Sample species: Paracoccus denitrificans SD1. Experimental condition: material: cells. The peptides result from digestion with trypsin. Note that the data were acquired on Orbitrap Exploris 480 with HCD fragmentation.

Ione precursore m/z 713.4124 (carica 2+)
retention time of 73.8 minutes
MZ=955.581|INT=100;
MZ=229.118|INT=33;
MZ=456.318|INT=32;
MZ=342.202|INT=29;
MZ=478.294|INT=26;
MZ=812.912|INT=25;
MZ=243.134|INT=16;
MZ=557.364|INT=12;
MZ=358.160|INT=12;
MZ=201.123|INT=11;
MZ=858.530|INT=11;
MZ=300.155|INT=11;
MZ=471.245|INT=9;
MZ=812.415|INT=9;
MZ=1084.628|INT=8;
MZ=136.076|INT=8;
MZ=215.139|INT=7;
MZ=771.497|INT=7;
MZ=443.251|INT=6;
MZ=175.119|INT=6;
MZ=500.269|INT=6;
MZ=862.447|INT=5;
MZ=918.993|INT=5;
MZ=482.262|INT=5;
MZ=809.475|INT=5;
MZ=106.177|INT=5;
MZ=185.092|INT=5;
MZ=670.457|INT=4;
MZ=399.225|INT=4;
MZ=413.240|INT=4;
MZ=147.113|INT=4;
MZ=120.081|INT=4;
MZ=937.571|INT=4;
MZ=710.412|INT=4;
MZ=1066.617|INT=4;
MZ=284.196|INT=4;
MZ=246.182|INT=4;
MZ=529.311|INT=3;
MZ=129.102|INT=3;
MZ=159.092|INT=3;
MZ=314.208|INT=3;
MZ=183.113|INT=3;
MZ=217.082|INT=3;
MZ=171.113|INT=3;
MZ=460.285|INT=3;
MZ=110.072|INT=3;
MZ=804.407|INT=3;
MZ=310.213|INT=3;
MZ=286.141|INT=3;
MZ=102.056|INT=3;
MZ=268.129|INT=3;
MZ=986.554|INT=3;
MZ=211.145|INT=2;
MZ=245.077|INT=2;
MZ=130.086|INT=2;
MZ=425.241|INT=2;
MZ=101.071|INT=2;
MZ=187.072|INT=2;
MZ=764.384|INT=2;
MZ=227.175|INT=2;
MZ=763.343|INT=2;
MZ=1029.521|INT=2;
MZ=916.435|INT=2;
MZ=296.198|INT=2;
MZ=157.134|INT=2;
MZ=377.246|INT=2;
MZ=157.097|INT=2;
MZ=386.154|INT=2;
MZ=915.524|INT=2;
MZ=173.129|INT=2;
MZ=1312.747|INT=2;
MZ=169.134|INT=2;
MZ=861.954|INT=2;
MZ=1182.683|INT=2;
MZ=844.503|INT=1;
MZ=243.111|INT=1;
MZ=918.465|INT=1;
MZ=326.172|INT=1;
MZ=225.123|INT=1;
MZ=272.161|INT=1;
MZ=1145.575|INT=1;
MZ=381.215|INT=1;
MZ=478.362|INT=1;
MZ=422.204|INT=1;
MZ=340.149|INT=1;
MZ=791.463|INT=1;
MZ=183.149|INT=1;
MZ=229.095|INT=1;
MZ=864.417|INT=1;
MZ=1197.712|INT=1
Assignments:
| m/z | ion |
|---|---|
| 955.581 | y9 |
| 229.118 | b2 |
| 456.318 | y4 |
| 342.202 | b3 |
| 478.294 | y9++ |
| 243.134 | internal-LE |
| 557.364 | y5 |
| 358.160 | internal-DLE |
| 201.123 | a2 |
| 858.530 | y8 |
| 471.245 | b4 |
| 1084.628 | y10 |
| 215.139 | internal-TI |
| 771.497 | y7 |
| 443.251 | a4 |
| 500.269 | internal-PSTIT |
| 185.092 | internal-PS |
| 399.225 | internal-PSTI |
| 413.240 | internal-TITP |
| 147.113 | y1 |
| 937.571 | y9-H2O |
| 1066.617 | y10-H2O |
| 246.182 | y2 |
| 129.102 | y1-H2O |
| 314.208 | a3 |
| 310.213 | internal-PLV |
| 286.141 | internal-PST |
| 102.056 | imm(E) |
| 268.129 | internal-PST-H2O |
| 211.145 | internal-PL |
| 130.086 | y1-NH3 |
| 377.246 | y7-H2O++ |
| 157.097 | internal-PS-CO |
| 1312.747 | y12 |
| 225.123 | internal-LE-H2O |
| 340.149 | internal-DLE-H2O |
| 183.149 | internal-PL-CO |
| 1197.712 | y11 |
Call: LDLEPSTITPLVK (firm)
Elemental formula: C65H112N14O21
Monoisotopic mass: 1424.8126 Da
Precursor mass error: -1.7 ppm
Share of listed intensity explained: 69%
Organism: Paracoccus denitrificans
Observed mass: 1424.810 Da